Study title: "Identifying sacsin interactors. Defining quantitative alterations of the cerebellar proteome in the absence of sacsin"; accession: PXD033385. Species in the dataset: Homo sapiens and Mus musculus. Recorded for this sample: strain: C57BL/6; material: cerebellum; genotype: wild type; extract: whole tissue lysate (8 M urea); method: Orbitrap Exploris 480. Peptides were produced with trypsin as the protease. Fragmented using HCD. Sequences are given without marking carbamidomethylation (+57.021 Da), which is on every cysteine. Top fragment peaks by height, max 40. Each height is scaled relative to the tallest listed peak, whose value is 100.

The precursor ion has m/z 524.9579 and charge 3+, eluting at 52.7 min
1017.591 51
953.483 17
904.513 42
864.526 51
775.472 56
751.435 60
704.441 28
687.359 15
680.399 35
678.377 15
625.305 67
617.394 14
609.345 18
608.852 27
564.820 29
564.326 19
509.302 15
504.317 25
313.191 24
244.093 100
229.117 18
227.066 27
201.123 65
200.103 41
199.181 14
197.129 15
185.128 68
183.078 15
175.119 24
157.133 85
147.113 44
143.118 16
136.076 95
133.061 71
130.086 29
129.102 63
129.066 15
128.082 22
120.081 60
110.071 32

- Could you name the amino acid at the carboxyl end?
  It is lysine (K).

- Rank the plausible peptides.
  DQIAQLEASLSAAKK
Confidence: 99%
Runners-up: nothing close

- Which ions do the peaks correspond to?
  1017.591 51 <y10>
953.483 17 <?>
904.513 42 <y9>
864.526 51 <?>
775.472 56 <y8>
751.435 60 <?>
704.441 28 <y7>
687.359 15 <?>
680.399 35 <?>
678.377 15 <?>
625.305 67 <?>
617.394 14 <y6>
609.345 18 <?>
608.852 27 <y12++>
564.820 29 <y11-NH3++>
564.326 19 <y11-H2O++>
509.302 15 <y10++>
504.317 25 <y5>
313.191 24 <?>
244.093 100 <b2>
229.117 18 <?>
227.066 27 <b2-NH3>
201.123 65 <?>
200.103 41 <?>
199.181 14 <?>
197.129 15 <?>
185.128 68 <?>
183.078 15 <?>
175.119 24 <?>
157.133 85 <?>
147.113 44 <y1>
143.118 16 <?>
136.076 95 <?>
133.061 71 <?>
130.086 29 <y1-NH3>
129.102 63 <y1-H2O>
129.066 15 <?>
128.082 22 <?>
120.081 60 <?>
110.071 32 <?>

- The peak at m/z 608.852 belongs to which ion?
  m/z 608.852 is labelled y12++, which refers to the last 12 residues (AQLEASLSAAKK), charge 2+.

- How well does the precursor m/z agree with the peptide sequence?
  theoretical_mz=524.9579; error=0.0 ppm.

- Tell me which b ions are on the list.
  b2.